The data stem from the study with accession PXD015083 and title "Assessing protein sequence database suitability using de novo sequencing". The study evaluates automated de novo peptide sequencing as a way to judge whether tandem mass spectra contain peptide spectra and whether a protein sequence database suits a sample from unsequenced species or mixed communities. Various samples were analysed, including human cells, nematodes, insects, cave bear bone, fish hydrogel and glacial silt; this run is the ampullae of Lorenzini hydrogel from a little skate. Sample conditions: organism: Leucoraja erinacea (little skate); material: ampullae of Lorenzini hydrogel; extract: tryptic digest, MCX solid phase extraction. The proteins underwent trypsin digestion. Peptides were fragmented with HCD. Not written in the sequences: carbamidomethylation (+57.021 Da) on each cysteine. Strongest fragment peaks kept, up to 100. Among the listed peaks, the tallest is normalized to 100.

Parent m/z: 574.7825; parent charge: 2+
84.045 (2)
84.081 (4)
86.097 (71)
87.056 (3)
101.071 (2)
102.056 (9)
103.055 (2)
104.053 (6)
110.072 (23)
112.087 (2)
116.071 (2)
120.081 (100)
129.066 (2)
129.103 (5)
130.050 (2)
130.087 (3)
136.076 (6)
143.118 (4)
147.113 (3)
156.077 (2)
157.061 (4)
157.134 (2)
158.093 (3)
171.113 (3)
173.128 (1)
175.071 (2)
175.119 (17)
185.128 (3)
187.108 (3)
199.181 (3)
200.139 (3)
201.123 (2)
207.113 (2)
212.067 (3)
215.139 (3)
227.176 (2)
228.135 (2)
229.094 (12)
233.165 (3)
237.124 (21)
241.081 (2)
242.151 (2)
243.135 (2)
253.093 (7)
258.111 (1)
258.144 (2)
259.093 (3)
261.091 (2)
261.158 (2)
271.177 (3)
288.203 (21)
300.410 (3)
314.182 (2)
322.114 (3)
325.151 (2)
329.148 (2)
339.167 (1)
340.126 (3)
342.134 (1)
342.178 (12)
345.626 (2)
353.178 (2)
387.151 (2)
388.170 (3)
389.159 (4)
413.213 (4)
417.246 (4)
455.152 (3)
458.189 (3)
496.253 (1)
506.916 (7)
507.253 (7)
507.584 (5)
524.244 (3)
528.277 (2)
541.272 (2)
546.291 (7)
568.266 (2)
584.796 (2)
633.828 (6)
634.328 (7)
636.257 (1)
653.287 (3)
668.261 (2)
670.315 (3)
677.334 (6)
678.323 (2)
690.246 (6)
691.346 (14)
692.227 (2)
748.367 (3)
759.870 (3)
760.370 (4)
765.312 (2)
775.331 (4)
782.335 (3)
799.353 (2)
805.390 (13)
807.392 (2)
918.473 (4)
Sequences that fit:
- NNLAGAEELFA	0.99
Mods: none
Calculated mass: 1147.5510 Da
Share of listed intensity explained: 51%
Bond coverage: 7 of 10
Neutral mass: 1147.550 Da
Peptide ends: one end was not made by the enzyme
Residues whose order the peaks leave open: G5-A6, F10-A11
Matched peaks: imm F = 120.08, imm L/I = 86.10, y2 = 237.12, b2 = 229.09, b3 = 342.18, imm E = 102.06, b4 = 413.21, EE internal = 259.09, LF-CO internal = 233.17, b6-NH3 = 524.24, b8-NH3 = 782.34, a1 = 87.06, b2-NH3 = 212.07, b7-NH3 = 653.29, NL-CO internal = 200.14, b7 = 670.32, LA internal = 185.13, EL-CO internal = 215.14, b8 = 799.35, imm E-H2O = 84.05, LF internal = 261.16, AGAE internal = 329.15, NL internal = 228.14, b6 = 541.27, b3-NH3 = 325.15, EL internal = 243.14, AG internal = 129.07, y8 = 807.39, AG-CO internal = 101.07, LA-CO internal = 157.13, GAEE internal = 387.15, LAG internal = 242.15, EE-H2O internal = 241.08, a3 = 314.18, GAE internal = 258.11